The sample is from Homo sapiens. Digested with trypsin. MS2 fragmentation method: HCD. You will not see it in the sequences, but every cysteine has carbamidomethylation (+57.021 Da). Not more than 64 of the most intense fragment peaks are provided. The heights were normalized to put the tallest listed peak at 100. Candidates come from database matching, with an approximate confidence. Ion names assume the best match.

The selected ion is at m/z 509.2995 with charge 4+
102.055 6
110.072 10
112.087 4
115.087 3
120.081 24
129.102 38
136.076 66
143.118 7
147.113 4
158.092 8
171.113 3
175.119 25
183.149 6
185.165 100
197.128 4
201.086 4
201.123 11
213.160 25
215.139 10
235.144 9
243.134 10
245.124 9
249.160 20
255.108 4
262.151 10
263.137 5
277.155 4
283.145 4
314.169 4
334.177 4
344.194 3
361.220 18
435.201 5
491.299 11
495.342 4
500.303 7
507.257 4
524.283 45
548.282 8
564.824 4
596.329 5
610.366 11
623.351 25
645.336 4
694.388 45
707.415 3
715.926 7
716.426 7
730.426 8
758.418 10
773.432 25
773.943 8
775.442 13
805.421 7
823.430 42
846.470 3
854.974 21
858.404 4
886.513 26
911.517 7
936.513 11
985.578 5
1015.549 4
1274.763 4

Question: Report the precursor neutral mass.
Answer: Multiplying (m/z − 1.00728) by 4 gives a neutral mass of 2033.169 Da.

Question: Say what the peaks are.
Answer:
185.165 → a2
136.076 → imm(Y)
694.388 → y6
524.283 → y4
823.430 → y7
175.119 → y1
213.160 → b2
623.351 → y5
854.974 → y14^2
249.160 → internal LY-CO
361.220 → y3
936.513 → y8
262.151 → y2
215.139 → internal IE-CO
243.134 → internal IE
235.144 → internal VY-CO
245.124 → y2-NH3
548.282 → internal LYDR
158.092 → y1-NH3
143.118 → internal AV-CO
911.517 → y15^2
716.426 → y12^2 iso1
805.421 → y7-H2O
715.926 → y12^2
102.055 → imm(E)
263.137 → internal VY
435.201 → internal YDR
277.155 → internal LY
112.087 → imm(R-NH3)
495.342 → internal RPLK
314.169 → internal IEA
507.257 → y4-NH3
201.086 → internal EA
334.177 → internal AVY
707.415 → y12-NH3^2
171.113 → internal AV
344.194 → y3-NH3

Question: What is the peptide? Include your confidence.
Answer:
1) LVLYDRPLKIEAVYVSR (confidence 99%)

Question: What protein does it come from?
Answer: RNA-binding protein 15 (RBM15, Q96T37), residues 238 to 254.

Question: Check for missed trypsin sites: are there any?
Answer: The count is 1, after K9.